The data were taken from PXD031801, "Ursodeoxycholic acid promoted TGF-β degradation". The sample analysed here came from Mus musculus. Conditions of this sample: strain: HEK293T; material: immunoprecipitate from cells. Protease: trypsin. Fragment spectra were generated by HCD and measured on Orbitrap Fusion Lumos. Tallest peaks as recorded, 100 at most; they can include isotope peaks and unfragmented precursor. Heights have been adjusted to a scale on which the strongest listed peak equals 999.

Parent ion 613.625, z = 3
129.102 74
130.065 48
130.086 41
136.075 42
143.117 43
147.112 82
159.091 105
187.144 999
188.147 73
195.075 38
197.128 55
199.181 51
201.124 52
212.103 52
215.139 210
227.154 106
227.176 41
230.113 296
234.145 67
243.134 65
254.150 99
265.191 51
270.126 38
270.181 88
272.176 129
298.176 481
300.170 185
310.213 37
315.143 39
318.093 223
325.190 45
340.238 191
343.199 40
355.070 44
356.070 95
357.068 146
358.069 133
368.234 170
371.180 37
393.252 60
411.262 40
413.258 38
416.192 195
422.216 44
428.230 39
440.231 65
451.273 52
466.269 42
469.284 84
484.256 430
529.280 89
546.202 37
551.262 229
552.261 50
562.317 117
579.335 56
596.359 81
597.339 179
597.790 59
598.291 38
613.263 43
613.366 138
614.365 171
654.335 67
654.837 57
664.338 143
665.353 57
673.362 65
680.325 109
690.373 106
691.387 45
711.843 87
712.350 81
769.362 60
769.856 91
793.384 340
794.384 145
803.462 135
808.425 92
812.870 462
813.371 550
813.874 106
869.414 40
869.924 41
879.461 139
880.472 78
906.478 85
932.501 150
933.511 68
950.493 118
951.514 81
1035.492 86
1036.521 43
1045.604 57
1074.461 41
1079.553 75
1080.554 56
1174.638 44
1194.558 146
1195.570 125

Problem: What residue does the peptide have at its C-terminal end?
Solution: The residue is lysine (K).

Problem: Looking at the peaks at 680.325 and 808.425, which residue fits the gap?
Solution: The distance between the peaks is 128.100, which fits the residue mass of lysine (K), 128.095.

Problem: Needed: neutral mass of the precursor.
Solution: The value is 1837.853 Da, the product of (m/z − 1.00728) and 3.

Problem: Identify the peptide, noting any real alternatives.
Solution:
- TLSDDLDEAAKEFQEK	0.99

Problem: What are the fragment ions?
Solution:
y1 147.112
y5 680.325
y6 808.425
y7 879.461
y7²⁺ 440.231
y8 950.493
y9 1079.553
y10 1194.558
y10²⁺ 597.790
y11²⁺ 654.335
y12²⁺ 711.843
y13²⁺ 769.362
y14²⁺ 812.870
y15²⁺ 869.414
b2 215.139
y1-H2O 129.102
y1-NH3 130.086
y8-H2O 932.501
b2-H2O 197.128
a2 187.144
internal SDD 318.093
a2 M+1 188.147
y10²⁺ M+1 598.291
y11²⁺ M+1 654.837
y12²⁺ M+1 712.350
y14²⁺ M+1 813.371
y14²⁺ M+2 813.874
y7 M+1 880.472
y8-H2O M+1 933.511
y9 M+1 1080.554
y10 M+1 1195.570

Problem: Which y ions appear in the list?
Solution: y1, y5, y6, y7, y8, y9, y10, y11, y12, y13, y14 and y15.